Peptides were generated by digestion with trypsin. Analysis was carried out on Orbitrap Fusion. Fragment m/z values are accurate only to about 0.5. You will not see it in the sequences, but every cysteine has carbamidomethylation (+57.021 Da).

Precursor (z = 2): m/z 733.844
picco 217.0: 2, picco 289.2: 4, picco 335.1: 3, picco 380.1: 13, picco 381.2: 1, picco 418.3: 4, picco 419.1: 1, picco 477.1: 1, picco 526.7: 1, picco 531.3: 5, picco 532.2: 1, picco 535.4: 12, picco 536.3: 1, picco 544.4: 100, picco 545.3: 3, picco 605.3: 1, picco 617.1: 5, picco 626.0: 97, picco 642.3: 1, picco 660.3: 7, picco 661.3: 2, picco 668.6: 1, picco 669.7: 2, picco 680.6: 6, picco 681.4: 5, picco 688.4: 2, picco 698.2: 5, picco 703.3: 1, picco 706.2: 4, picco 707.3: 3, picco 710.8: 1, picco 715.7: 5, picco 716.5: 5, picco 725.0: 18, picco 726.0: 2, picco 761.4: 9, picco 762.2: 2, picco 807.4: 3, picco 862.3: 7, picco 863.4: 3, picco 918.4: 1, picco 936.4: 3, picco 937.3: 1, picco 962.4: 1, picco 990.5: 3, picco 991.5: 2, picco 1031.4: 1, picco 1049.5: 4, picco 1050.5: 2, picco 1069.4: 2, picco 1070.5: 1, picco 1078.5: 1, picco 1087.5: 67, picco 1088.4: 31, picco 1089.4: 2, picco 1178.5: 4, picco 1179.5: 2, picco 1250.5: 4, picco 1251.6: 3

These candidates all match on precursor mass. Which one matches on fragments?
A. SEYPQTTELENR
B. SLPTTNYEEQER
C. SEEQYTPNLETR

Result: A, SEYPQTTELENR.

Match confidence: confident, 99%
Assigned peaks: y9^2 544.4, y10^2 626.0, y9 1087.5, y9 13C 1088.4, precursor-H2O^2 725.0, b3 380.1, y9-H2O^2 535.4, y6 761.4, y7 862.3, y5 660.3, y4 531.3, y10 1250.5, y2 289.2, b10 1178.5, y3 418.3, b6 706.2, b9 1049.5, b8 936.4, b7 807.4, y7 13C 863.4, y8 990.5, y10 13C 1251.6, y5 13C 661.3, b10 13C 1179.5, y6 13C 762.2, b2 217.0, y8 13C 991.5, b9 13C 1050.5, y3 13C 419.1, b3 13C 381.2, b8 13C 937.3, y4 13C 532.2